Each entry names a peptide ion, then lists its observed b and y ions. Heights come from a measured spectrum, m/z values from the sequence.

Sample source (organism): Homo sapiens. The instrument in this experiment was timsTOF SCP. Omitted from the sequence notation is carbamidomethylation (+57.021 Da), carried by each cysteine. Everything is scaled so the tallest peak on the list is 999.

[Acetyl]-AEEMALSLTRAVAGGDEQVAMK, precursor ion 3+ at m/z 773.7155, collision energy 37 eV
• '657.840','583' [b12^2+]
• '716.864','695' [y14^2+]
• '750.380','652' [b15^2+]
• '773.406','999' [y15^2+]
• '820.387','410' [y7]
• '873.464','658' [y17^2+]
• '877.408','217' [y8]
• '936.444','583' [b18^2+]
• '1175.573','453' [y12]

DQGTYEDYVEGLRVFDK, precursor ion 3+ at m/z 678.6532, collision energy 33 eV
• '244.093','130' [b2]
• '262.140','121' [y2]
• '301.114','220' [b3]
• '332.692','134' [y5^2+]
• '402.162','128' [b4]
• '409.208','124' [y3]
• '417.745','164' [y7^2+]
• '482.267','152' [y8^2+]
• '508.277','148' [y4]
• '531.801','156' [y9^2+]
• '565.225','95' [b5]
• '613.332','151' [y10^2+]
• '664.378','212' [y5]
• '670.846','364' [y11^2+]
• '735.367','539' [y12^2+]
• '777.462','99' [y6]
• '809.295','137' [b7]
• '816.899','512' [y13^2+]
• '834.483','137' [y7]
• '867.423','296' [y14^2+]
• '886.910','239' [b15^2+]
• '895.933','999' [y15^2+]
• '944.423','185' [b16^2+]
• '963.526','175' [y8]
• '1062.594','162' [y9]
• '1225.658','105' [y10]
• '1340.684','45' [y11]

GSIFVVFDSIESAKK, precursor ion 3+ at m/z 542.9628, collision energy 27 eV
• '433.277','488' [y4]
• '504.282','551' [b5]
• '512.769','678' [y9^2+]
• '562.303','632' [y10^2+]
• '603.350','649' [b6]
• '611.838','655' [y11^2+]
• '675.404','396' [y6]
• '685.372','999' [y12^2+]
• '877.463','333' [y8]
• '1024.531','787' [y9]
• '1123.599','52' [y10]

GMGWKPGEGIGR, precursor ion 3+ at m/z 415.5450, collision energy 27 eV
• '343.185','576' [y7^2+]
• '402.246','773' [y4]
• '407.233','693' [y8^2+]
• '588.310','547' [y6]
• '685.363','999' [y7]

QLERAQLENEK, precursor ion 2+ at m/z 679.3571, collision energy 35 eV
• '276.155','999' [y2]
• '519.241','571' [y4]
• '598.331','86' [b5]
• '726.389','628' [b6]
• '831.421','533' [y7]
• '968.516','533' [b8]
• '1082.559','438' [b9]

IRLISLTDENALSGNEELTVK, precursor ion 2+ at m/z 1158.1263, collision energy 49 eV
• '270.192','999' [b2]
• '347.229','666' [y3]
• '383.277','596' [b3]
• '718.398','605' [y6]
• '912.551','438' [b8]
• '976.495','254' [y9]
• '1160.616','981' [y11]

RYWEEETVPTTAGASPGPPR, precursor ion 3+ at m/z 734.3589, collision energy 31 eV
• '262.153','124' [y5^2+]
• '320.172','99' [b2]
• '341.188','50' [y7^2+]
• '382.672','130' [b5^2+]
• '405.217','136' [y9^2+]
• '426.246','38' [y4]
• '455.741','42' [y10^2+]
• '497.717','94' [b7^2+]
• '506.251','60' [b3]
• '523.299','224' [y5]
• '547.251','82' [b8^2+]
• '554.791','999' [y12^2+]
• '595.777','71' [b9^2+]
• '604.325','67' [y13^2+]
• '610.331','62' [y6]
• '635.294','48' [b4]
• '646.301','123' [b10^2+]
• '681.368','95' [y7]
• '696.825','73' [b11^2+]
• '732.344','104' [b12^2+]
• '738.389','298' [y8]
• '760.854','63' [b13^2+]
• '764.336','86' [b5]
• '796.373','82' [b14^2+]
• '809.426','70' [y9]
• '839.889','55' [b15^2+]
• '893.379','43' [b6]
• '910.474','49' [y10]
• '994.427','47' [b7]
• '1011.522','136' [y11]
• '1013.979','87' [b19^2+]
• '1093.495','167' [b8]
• '1108.575','86' [y12]
• '1291.595','94' [b10]